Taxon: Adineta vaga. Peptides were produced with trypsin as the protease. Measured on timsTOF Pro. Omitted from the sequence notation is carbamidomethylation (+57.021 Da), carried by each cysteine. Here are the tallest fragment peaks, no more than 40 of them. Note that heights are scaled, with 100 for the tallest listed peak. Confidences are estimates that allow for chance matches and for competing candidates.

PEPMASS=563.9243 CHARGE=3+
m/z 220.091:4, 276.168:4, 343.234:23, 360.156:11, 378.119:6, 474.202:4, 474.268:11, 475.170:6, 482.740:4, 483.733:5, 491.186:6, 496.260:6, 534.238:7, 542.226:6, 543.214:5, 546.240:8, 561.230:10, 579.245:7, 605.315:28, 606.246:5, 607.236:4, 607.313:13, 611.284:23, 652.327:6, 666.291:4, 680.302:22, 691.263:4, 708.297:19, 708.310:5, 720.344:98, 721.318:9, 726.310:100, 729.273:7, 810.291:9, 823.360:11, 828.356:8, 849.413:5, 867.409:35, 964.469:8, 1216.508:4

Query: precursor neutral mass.
1688.751 Da, from (m/z − 1.00728) × 3.

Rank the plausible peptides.
FKGYDDPFDMMPVK - 0.99

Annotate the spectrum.
* 343.234 = y3
* 474.268 = y4
* 605.315 = y5
* 720.344 = y6
* 867.409 = y7
* 964.469 = y8
* 482.740 = y8++
* 276.168 = b2
* 496.260 = b4
* 611.284 = b5
* 726.310 = b6
* 823.360 = b7
* 1216.508 = b10
* 849.413 = y7-H2O
* 708.297 = b6-H2O
* 360.156 = DPF internal
* 378.119 = DMM internal
* 475.170 = DMMP internal

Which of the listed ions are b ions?
b2, b4, b5, b6, b7 and b10.